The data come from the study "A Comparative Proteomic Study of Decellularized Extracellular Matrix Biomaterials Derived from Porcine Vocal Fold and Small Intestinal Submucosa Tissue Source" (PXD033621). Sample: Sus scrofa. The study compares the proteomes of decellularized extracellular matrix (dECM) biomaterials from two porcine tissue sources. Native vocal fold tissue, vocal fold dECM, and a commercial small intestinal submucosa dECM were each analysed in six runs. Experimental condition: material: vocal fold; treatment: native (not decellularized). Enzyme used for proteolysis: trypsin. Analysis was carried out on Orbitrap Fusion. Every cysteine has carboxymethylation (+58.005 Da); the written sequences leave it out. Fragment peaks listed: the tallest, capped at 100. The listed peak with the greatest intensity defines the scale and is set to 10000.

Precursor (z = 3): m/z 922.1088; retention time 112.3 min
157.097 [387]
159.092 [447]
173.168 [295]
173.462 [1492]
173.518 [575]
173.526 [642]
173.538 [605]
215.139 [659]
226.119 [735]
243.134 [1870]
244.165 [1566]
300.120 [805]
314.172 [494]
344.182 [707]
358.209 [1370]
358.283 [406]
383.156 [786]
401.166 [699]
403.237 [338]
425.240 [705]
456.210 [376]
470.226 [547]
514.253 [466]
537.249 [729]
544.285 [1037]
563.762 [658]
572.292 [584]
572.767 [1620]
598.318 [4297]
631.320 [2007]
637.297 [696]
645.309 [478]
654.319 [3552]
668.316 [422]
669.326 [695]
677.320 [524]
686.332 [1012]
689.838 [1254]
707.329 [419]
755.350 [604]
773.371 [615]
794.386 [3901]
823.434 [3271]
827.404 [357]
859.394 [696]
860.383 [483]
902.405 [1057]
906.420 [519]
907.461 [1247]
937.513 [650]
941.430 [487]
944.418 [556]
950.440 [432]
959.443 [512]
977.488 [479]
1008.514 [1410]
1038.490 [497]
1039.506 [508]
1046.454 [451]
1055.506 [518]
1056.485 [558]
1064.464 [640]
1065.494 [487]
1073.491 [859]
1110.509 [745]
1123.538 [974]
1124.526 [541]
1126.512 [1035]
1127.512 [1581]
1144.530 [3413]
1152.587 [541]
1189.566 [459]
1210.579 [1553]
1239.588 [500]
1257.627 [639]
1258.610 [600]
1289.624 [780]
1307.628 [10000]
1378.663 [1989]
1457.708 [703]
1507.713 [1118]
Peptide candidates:
* IETVNESWNALEAPSDTLYSWNPK	near certain, 99%
PTMs: none
Formula: C124H182N30O42
Precursor error: +0.6 ppm
Precursor neutral mass: 2763.305 Da
Order not shown by the fragments: I1-E2, V4-E6, P23-K24
Assignments: 159.092 (imm(W)); 215.139 (a2); 243.134 (b2); 244.165 (y2); 300.120 (int PSD); 314.172 (int ALE); 344.182 (b3); 358.209 (y3); 401.166 (int PSDT); 425.240 (b4-H2O); 514.253 (int PSDTL); 544.285 (y4); 631.320 (y5); 645.309 (y11-H2O^2); 654.319 (y11^2); 668.316 (b6-H2O); 686.332 (b6); 689.838 (y12^2); 755.350 (b7-H2O); 773.371 (b7); 794.386 (y6); 907.461 (y7); 941.430 (b8-H2O); 959.443 (b8); 1008.514 (y8); 1073.491 (b9); 1123.538 (y9); 1126.512 (b10-H2O); 1127.512 (b10-NH3); 1144.530 (b10); 1210.579 (y10); 1239.588 (b11-H2O); 1257.627 (b11); 1289.624 (y11-H2O); 1307.628 (y11); 1378.663 (y12); 1457.708 (b13); 1507.713 (y13)